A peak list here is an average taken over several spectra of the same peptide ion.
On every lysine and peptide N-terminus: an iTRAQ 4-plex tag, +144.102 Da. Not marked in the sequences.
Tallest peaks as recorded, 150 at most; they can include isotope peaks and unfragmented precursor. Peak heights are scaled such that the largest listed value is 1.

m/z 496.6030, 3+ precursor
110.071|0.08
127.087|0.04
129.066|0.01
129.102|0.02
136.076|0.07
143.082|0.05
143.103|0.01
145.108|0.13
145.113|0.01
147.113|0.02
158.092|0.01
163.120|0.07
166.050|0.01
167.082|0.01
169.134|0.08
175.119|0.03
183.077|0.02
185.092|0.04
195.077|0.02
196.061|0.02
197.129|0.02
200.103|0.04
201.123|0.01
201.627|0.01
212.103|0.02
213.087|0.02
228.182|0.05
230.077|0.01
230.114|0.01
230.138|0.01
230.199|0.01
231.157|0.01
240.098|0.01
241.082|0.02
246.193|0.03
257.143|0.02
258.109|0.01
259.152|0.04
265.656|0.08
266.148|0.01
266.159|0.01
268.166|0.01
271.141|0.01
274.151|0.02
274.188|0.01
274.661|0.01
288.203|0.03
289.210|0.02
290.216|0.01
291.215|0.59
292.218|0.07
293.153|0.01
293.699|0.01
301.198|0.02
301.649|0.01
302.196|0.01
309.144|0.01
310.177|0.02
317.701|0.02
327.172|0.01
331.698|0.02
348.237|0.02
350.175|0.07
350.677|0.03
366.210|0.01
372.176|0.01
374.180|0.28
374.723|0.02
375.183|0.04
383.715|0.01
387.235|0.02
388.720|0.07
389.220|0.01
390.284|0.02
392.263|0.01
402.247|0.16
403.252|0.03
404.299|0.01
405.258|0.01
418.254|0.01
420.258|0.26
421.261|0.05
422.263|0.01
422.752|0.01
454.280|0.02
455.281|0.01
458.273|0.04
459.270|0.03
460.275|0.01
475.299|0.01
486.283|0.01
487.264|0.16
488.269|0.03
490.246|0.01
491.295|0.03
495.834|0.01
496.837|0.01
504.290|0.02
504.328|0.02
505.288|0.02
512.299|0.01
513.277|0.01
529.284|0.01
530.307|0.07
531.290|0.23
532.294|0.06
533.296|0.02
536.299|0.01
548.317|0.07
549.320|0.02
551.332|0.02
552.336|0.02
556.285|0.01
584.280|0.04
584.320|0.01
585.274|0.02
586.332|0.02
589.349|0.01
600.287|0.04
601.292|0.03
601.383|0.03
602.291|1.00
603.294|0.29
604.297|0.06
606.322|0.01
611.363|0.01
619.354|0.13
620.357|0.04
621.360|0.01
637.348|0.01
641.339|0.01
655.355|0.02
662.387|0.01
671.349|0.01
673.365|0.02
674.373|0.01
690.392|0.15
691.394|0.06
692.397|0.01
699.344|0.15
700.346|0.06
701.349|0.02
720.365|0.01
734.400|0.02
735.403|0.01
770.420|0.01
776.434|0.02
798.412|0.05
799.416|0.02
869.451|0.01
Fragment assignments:
602.291: b4
291.215: y1
603.294: b4 iso1
374.180: b2
420.258: y2
531.290: y3-NH3
402.247: y2-H2O
487.264: b3
699.344: b5
690.392: y5
145.108: tag ion
619.354: y4
265.656: y3-H2O++
169.134: internal PV-CO
530.307: y3-H2O
548.317: y3
292.218: y1 iso1
532.294: y3-NH3 iso1
604.297: b4 iso2
700.346: b5 iso1
691.394: y5 iso1
798.412: b6
143.082: internal AA
421.261: y2 iso1
259.152: b1
584.280: b4-H2O
620.357: y4 iso1
185.092: internal DP-CO
200.103: internal AQ
375.183: b2 iso1
488.269: b3 iso1
459.270: a3
403.252: y2-H2O iso1
197.129: internal PV
799.416: b6 iso1
549.320: y3 iso1
673.365: y5-NH3
701.349: b5 iso2
213.087: internal DP
585.274: b4-H2O iso1
533.296: y3-NH3 iso2
692.397: y5 iso2
268.166: internal PVA
258.109: internal QE
770.420: a6
201.627: y2-H2O++
422.263: y2 iso2
606.322: y10-H2O++
266.159: y3-H2O++ iso1
271.141: internal AAQ
240.098: internal QE-H2O
274.188: y1-NH3
621.360: y4 iso2
274.661: y3++
674.373: y5-NH3 iso1
869.451: b7
231.157: a1
460.275: a3 iso1
266.148: y3-NH3++
671.349: a5
230.114: internal QE-CO
ID: NDLDPVAAQEK
Confidence in the match: 0.99
Modified residues: only the fixed ones; Elemental formula: C58[13C]6H106N16[15N]2O22; Theoretical neutral mass: 1486.7871 Da; Cleavages seen: 10 of 10

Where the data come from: Sample species: Plasmodium falciparum. Fragmentation was done with HCD.